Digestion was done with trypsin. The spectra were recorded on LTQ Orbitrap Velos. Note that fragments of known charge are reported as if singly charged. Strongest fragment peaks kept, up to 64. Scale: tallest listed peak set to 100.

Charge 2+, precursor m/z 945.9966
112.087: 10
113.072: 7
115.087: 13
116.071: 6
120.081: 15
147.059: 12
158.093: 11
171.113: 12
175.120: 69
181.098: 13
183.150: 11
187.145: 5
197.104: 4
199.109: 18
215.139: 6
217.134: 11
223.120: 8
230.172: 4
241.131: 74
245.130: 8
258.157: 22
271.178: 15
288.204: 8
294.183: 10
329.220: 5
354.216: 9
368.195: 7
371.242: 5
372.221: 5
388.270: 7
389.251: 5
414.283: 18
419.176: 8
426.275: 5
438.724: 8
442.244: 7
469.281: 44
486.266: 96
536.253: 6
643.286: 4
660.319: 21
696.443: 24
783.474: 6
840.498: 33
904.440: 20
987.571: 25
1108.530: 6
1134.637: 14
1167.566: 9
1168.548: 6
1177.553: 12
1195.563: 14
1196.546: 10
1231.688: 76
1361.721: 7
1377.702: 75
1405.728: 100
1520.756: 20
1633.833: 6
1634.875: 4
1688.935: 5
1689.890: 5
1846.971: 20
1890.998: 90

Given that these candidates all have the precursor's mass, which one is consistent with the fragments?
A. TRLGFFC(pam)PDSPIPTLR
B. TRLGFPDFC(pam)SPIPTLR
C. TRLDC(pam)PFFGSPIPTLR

Choice C, TRLDC(pam)PFFGSPIPTLR. The b and y ions that match come to 11 for A, 11 for B and 19 for C.

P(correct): 99%
Assigned peaks: y1 at 175.12, y2 at 288.20, y3 at 389.25, y6 at 696.44, y7 at 783.47, y8 at 840.50, y9 at 987.57, y10 at 1134.64, y11 at 1231.69, y12 at 1405.73, y13 at 1520.76, y14 at 1633.83, b2 at 258.16, b3 at 371.24, b4 at 486.27, b5 at 660.32, b7 at 904.44, b9 at 1108.53, b10 at 1195.56, y1-NH3 at 158.09, y2-NH3 at 271.18, y3-NH3 at 372.22, y4-NH3 at 469.28, b2-NH3 at 241.13, b3-NH3 at 354.22, b5-NH3 at 643.29, b10-H2O at 1177.55, a10 at 1167.57, prec at 1891.00, PT-CO internal at 171.11, PT-H2O internal at 181.10, TL-CO internal at 187.15, PT internal at 199.11, TL internal at 215.14, PF-CO internal at 217.13, PF internal at 245.13, C(pam)PF internal at 419.18, PFFGS internal at 536.25, Imm-R-NH3 at 112.09, Imm-F at 120.08